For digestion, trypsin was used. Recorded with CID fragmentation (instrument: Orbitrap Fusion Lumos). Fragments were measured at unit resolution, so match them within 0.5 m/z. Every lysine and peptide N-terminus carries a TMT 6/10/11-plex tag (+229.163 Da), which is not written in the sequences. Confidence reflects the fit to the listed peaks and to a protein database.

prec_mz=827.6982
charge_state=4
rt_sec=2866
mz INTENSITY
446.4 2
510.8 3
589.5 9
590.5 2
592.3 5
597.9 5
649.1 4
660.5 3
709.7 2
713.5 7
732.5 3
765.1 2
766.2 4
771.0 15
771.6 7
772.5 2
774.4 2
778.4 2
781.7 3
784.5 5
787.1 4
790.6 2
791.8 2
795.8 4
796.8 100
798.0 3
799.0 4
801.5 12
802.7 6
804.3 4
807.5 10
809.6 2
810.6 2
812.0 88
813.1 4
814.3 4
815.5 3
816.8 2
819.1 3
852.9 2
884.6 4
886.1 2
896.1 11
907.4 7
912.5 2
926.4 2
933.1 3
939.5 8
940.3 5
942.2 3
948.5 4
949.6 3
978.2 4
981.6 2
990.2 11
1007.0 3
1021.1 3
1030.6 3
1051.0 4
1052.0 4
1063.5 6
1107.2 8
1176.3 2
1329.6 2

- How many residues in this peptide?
  Its length is 22 residues.

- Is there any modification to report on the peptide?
  Yes, the peptide is modified: oxidation on M7.

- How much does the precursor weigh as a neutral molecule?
  Neutral mass = 4 × (m/z − 1.00728) = 3306.764 Da.

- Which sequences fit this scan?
  FVIPDFM[+15.9949]SFTSHIDELYESAKK (confidence 99%)

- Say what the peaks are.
  589.5 b3
590.5 b3 M+1
771.0 y9^2
801.5 b5
884.6 b13^2
896.1 y11^2
939.5 y12^2
942.2 b14^2
948.5 b6
949.6 b6 M+1
990.2 y13^2
1107.2 y15^2
1329.6 b9

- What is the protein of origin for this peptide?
  Glutaminase kidney isoform, mitochondrial (GLS, O94925), residues 219 to 240.

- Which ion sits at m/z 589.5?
  It is b3 at m/z 589.5: the first 3 residues (FVI), charge 1+.